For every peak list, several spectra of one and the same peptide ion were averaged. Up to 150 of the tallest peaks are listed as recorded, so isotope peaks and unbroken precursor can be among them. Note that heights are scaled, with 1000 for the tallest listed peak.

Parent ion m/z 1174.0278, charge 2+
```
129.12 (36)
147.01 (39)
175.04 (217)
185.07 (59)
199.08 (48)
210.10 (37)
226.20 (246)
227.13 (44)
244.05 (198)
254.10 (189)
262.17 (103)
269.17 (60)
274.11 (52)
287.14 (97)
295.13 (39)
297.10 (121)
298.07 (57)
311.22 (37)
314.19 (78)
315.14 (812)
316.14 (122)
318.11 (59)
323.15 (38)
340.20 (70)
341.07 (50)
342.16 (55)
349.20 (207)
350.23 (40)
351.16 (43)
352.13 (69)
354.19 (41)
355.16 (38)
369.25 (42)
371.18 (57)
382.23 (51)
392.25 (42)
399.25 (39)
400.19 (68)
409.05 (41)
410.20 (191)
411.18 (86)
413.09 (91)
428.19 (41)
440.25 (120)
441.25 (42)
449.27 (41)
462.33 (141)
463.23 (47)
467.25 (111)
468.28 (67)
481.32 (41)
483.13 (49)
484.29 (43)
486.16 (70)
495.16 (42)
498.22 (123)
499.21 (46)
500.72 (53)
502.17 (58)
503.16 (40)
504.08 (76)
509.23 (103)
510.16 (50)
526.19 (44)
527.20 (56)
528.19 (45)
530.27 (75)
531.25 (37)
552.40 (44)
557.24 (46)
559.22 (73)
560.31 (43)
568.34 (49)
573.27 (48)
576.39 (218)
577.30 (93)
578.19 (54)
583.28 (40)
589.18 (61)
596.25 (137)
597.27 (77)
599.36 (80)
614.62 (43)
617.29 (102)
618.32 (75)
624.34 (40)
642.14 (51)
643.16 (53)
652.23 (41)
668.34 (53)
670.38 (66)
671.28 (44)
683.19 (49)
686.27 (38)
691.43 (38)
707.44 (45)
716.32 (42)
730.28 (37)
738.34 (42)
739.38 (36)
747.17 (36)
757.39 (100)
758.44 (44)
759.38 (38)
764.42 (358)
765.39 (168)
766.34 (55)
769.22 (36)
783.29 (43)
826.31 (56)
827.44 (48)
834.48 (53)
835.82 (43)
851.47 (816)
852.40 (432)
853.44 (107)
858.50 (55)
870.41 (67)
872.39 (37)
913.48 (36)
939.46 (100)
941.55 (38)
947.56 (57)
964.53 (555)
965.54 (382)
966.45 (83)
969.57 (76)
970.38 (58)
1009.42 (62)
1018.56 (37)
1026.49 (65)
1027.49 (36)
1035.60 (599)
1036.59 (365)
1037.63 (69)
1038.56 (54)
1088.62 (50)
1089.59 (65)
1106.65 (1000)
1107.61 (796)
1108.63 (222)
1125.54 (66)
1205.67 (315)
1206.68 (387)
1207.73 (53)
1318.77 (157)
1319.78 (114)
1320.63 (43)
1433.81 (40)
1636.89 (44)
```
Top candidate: S[+79.9663]SSAIGESDDLVAALSGMNLSSR
ID confidence: 40%
Next best: SSS[+79.9663]AIGESDDLVAALSGMNLSSR, 35%; SS[+79.9663]SAIGESDDLVAALSGMNLSSR, 20%
The doubt is over which residue is modified.
Labelled peaks (best match): y11 = 1106.65, y8 = 851.47, b4-H3PO4 = 315.14, y11 13C = 1107.61, y10 = 1035.60, y9 = 964.53, y8 13C = 852.40, y9 13C = 965.54, y10 13C = 1036.59, y7 = 764.42, y12 = 1205.67, y5 = 576.39, y1 = 175.04, y3 = 349.20, b3-H3PO4 or y2-H2O = 244.05, y7 13C = 765.39, y13 = 1318.77, y4 = 462.33, a5 = 498.22, y13 13C = 1319.78, b5-NH3 = 509.23, y2 = 262.17, y5 13C = 577.30, b4 = 413.09, a3 = 314.19, y11-NH3 = 1089.59, y9-NH3 = 947.56, b3 = 342.16, y11-H2O = 1088.62, y4 13C = 463.23, y6 = 707.44, b5 = 526.19, b5-H3PO4 = 428.19, y3 13C = 350.23, y14 = 1433.81, b6 = 583.28, y10-NH3 = 1018.56

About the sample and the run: The sample derives from Zea mays. Fragmented by HCD. MS2 resolution: low (0.5 m/z tolerance).